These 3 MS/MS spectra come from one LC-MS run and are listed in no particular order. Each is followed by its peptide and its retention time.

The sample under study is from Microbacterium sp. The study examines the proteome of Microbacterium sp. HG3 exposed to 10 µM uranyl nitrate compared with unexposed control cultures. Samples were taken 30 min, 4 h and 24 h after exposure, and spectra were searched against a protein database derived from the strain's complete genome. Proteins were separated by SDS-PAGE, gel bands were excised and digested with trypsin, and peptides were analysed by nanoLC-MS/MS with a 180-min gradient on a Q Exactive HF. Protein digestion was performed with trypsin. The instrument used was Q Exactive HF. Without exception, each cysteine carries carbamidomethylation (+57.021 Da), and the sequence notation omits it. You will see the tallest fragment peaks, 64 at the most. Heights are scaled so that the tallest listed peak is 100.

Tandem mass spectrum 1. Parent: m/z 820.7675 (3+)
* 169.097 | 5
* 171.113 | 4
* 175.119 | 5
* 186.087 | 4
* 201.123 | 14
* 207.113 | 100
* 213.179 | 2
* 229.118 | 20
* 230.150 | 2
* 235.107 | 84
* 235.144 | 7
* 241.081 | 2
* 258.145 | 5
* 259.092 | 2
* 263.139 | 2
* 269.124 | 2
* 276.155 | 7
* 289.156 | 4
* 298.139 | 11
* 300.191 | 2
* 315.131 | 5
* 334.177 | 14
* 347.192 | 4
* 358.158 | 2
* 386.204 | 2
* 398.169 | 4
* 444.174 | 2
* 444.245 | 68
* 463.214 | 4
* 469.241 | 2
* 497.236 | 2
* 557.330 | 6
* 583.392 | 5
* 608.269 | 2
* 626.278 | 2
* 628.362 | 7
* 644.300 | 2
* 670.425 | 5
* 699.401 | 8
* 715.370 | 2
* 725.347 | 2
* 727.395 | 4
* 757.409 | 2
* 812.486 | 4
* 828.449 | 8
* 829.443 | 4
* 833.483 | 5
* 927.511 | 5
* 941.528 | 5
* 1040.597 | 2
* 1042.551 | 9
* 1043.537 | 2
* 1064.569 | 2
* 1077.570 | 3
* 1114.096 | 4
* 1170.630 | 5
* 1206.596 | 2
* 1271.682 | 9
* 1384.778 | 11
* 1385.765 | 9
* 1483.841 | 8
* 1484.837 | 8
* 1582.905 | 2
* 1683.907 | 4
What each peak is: y2 +EK (276.155), y3 +A (347.192), y4 +P (444.245), y5 +L (557.330), y6 +A (628.362), y7 +A (699.401), y8 +L (812.486), y9 +D (927.511), y10 +D (1042.551), y11 +K (1170.630), y12 +T (1271.682), y13 +L (1384.778), y14 +V (1483.841), y15 +V (1582.905), b2 +AY (235.107), b3 +V (334.177), b4 +E (463.214), y2-H2O (258.145), y16-H2O 2+ (833.483), a2 (207.113), PA internal (169.097), GQ internal (186.087), TV internal (201.123), VE internal (229.118), TK internal (230.150), YV-CO internal (235.144), EE-H2O internal (241.081), EE internal (259.092), YV internal (263.139), PAE internal (298.139), TVV internal (300.191), EGQ internal (315.131), VEE internal (358.158), GQTV internal (386.204), EEGQ internal (444.174), y14 M+1 (1484.837)
Candidates:
- AYVEEGQTVVLTKDDLAALPAEK (firm)
Retention time: 67.2 min

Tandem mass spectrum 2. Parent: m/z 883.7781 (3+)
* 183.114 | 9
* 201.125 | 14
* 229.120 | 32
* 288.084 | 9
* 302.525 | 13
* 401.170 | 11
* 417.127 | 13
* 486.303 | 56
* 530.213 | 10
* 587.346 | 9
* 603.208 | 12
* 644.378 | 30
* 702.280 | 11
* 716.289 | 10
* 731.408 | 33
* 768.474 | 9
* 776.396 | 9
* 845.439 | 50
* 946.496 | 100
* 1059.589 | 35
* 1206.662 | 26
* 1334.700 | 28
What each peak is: y4 (486.303), y5 +T (587.346), y6 +G (644.378), y7 +S (731.408), y8 +N (845.439), y9 +T (946.496), y10 +I (1059.589), y11 +F (1206.662), y12 +Q (1334.700), b2 +LD (229.120), b4 +GD (401.170), b5 +E (530.213), b6 +W (716.289), a2 (201.125), DGD internal (288.084), DGDE internal (417.127)
Candidates:
- LDGDEWVIDGSKQFITNSGTPITR (firm)
Retention time: 86.6 min

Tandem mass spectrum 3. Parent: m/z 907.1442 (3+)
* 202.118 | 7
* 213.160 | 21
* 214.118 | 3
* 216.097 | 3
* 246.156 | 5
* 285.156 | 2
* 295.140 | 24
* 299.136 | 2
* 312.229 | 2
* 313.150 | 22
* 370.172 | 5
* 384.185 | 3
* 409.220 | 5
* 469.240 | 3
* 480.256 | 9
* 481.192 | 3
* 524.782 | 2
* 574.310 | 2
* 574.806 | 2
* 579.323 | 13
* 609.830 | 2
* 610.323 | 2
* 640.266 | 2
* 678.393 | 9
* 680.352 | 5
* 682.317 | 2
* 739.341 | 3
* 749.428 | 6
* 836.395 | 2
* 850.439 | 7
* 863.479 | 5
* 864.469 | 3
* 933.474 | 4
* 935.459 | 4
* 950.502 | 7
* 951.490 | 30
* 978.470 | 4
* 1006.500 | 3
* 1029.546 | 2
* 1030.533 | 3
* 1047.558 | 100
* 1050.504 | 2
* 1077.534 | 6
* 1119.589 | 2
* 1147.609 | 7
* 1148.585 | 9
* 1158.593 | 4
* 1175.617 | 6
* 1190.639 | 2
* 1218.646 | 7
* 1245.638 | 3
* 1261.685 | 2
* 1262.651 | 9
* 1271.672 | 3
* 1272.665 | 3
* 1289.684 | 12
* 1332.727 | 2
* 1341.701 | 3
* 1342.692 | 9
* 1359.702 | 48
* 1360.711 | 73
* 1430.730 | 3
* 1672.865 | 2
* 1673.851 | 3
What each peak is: y2 +AR (246.156), y3 +Y (409.220), y4 +A (480.256), y5 +V (579.323), y6 +V (678.393), y7 +A (749.428), y8 +N (863.479), y9 +S (950.502), y10 +P (1047.558), y11 +Q (1175.617), y12 +S (1262.651), y13 +P (1359.702), y13 2+ (680.352), y14 +A (1430.730), b2 +VI (213.160), b3 +V (312.229), b8 (850.439), b9 +T (951.490), b11 +PV (1147.609), b11 2+ (574.310), b12 +A (1218.646), b12 2+ (609.830), b13 +A (1289.684), b14 +A (1360.711), b17 +PSQ (1672.865), y10-H2O (1029.546), y11-NH3 (1158.593), y13-H2O (1341.701), b9-H2O (933.474), b10-H2O (1030.533), b13-H2O (1271.672), b13-NH3 (1272.665), a13 (1261.685), a14 (1332.727), VN internal (214.118), NT internal (216.097), NAV internal (285.156), PSQ-H2O internal (295.140), PSN internal (299.136), PSQ internal (313.150), PSNA internal (370.172), APSQ internal (384.185), PSNAV internal (469.240), b11 2+ M+1 (574.806)
Candidates:
- VIVNTDAHTPVAAAPSQPSNAVVAYAR (firm)
Retention time: 51.1 min